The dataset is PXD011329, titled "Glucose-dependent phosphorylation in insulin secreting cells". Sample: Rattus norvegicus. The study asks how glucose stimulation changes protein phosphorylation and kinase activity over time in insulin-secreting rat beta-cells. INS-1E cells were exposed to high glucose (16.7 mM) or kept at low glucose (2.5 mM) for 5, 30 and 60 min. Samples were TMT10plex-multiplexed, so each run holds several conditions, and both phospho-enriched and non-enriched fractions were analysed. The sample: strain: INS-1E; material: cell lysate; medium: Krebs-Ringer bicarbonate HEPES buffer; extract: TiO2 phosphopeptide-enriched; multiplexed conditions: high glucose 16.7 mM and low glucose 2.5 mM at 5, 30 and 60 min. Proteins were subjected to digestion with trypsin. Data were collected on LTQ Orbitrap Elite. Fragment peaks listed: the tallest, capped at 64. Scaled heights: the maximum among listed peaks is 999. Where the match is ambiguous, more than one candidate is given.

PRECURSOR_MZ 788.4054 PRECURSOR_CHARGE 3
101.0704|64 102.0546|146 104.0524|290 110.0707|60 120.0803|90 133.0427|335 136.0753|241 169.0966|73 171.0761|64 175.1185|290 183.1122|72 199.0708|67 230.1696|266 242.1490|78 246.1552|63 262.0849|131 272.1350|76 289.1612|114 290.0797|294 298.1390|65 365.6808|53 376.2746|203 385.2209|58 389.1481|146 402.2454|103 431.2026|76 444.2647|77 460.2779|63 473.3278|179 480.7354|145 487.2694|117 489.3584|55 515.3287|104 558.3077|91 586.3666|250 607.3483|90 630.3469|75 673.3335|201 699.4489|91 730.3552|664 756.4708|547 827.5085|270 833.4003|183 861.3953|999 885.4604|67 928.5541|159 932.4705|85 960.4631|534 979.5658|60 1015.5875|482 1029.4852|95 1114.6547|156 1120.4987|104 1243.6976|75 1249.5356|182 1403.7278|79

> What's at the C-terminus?
Arginine, symbol R.

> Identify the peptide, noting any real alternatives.
* (tmt)-AGEADGMVC(cam)EVSTAGIALLNR: 0.99

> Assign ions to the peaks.
861.3953 b7 | 730.3552 b6 | 756.4708 y7 | 960.4631 b8 | 1015.5875 y10 | 133.0427 imm(C(cam)) | 290.0797 C(cam)E internal | 175.1185 y1 | 104.0524 imm(M) | 827.5085 y8 | 230.1696 tag ion | 586.3666 y5 | 673.3335 b5 | 833.4003 a7 | 1249.5356 b10 | 928.5541 y9 | 1114.6547 y11 | 389.1481 VC(cam)E internal | 102.0546 imm(E) | 262.0849 C(cam)E-CO internal | 487.2694 b3 | 289.1612 y2 | 515.3287 y4 | 1120.4987 b9 | 402.2454 y3 | 699.4489 y6 | 558.3077 b4 | 932.4705 a8 | 1403.7278 y13 | 242.1490 AGI internal | 272.1350 y2-NH3 | 1243.6976 y12 | 385.2209 y3-NH3